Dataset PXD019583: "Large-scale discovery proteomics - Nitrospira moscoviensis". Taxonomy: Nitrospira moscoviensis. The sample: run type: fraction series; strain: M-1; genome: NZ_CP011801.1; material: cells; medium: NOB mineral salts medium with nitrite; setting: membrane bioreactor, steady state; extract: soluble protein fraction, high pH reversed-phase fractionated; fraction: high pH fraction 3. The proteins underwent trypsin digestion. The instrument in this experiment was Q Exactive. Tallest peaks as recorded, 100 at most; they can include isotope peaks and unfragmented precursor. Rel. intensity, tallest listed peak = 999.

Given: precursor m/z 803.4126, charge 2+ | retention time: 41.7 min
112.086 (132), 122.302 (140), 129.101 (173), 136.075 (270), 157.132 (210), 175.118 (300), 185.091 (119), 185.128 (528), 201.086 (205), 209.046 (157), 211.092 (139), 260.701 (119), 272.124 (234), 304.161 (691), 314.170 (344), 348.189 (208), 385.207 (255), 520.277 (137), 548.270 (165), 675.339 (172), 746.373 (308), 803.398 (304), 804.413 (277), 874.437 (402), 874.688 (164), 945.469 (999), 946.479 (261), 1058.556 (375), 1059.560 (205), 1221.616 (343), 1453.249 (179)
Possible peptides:
- LAEAYLAQAAGKDER: secure, 99%
Modifications: none; Calculated monoisotopic mass: 1604.8158 Da; Error: -3.2 ppm; Explained intensity: 79%; Cleavages seen: 10 of 14; Source protein: Uncharacterized protein (NITMOv2_2443, A0A0K2GD21); Residues: 89-103; Observed mass: 1604.811 Da
Explained peaks: 112.086 -> imm(R-NH3) | 136.075 -> imm(Y) | 157.132 -> a2 | 175.118 -> y1 | 185.128 -> b2 | 201.086 -> internal-AE | 272.124 -> internal-AEA | 304.161 -> y2 | 314.170 -> b3 | 348.189 -> internal-AYL | 385.207 -> b4 | 520.277 -> a5 | 548.270 -> b5 | 675.339 -> y6 | 746.373 -> y7 | 874.437 -> y8 | 945.469 -> y9 | 946.479 -> y9 iso1 | 1058.556 -> y10 | 1059.560 -> y10 iso1 | 1221.616 -> y11